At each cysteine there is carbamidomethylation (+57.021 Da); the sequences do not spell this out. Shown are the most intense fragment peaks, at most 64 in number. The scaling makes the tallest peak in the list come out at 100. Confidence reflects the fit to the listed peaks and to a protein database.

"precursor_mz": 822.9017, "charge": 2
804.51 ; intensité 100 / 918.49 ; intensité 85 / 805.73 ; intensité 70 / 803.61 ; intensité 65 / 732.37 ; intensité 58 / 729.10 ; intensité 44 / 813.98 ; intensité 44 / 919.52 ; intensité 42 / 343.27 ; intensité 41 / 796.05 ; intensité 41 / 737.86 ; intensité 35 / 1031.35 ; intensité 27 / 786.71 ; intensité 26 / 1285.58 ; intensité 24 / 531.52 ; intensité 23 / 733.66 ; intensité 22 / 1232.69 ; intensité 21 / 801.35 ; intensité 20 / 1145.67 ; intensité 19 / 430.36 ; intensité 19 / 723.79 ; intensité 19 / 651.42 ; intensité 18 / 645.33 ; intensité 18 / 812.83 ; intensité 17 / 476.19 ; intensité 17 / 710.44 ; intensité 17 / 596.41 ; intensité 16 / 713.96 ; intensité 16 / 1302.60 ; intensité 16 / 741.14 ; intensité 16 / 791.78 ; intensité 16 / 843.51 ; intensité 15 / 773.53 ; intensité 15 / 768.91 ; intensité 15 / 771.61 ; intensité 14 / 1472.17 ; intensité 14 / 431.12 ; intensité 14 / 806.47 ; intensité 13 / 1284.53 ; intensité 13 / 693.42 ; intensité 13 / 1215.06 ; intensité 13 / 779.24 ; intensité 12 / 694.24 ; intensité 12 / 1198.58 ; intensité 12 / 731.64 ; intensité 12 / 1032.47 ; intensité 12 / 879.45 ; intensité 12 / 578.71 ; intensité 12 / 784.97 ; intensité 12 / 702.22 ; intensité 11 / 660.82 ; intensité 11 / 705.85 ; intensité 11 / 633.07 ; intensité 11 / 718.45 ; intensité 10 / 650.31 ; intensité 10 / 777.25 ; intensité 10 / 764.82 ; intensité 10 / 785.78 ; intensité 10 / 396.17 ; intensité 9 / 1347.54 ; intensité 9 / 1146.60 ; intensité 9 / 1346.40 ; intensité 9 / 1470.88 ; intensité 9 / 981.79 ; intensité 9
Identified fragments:
| m/z | ion |
|---|---|
| 343.27 | y(3) |
| 396.17 | b(5)-NH3 |
| 430.36 | y(4) |
| 531.52 | y(5) |
| 596.41 | b(7)-H2O |
| 645.33 | y(6) |
| 710.44 | b(8)-NH3 |
| 729.10 | y(15)-H2O++ |
| 732.37 | y(7) |
| 737.86 | y(15)++ |
| 773.53 | y(16)++ |
| 803.61 | y(8) |
| 813.98 | p-H2O++ |
| 918.49 | y(9) |
| 919.52 | y(9) 13C |
| 1031.35 | y(10) |
| 1032.47 | y(10) 13C |
| 1145.67 | y(11) |
| 1146.60 | y(11) 13C |
| 1198.58 | b(13)-NH3 |
| 1232.69 | y(12) |
| 1284.53 | b(14)-H2O |
| 1285.58 | b(14)-NH3 |
| 1302.60 | b(14) |
| 1470.88 | b(16) |
Best hit: VAAGNSNLDASNTSPAR
Confidence: 99%
Modifications: none
Chemical formula: C65H109N23O27
Error: +1.5 ppm
Share of listed intensity explained: 50%
Bond coverage: 13 of 16
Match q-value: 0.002
Source protein: Peptidase S8/S53 domain-containing protein (M408DRAFT_21628, A0A0C3BH50)
Observed mass: 1643.789 Da
Termini: one end was not made by the enzyme

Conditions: The sample derives from Serendipita vermifera MAFF 305830. Sample conditions: method: 2D LC-MS/MS, LTQ Orbitrap. Enzymatic digestion was performed using trypsin. MS2 resolution: low (0.5 m/z tolerance).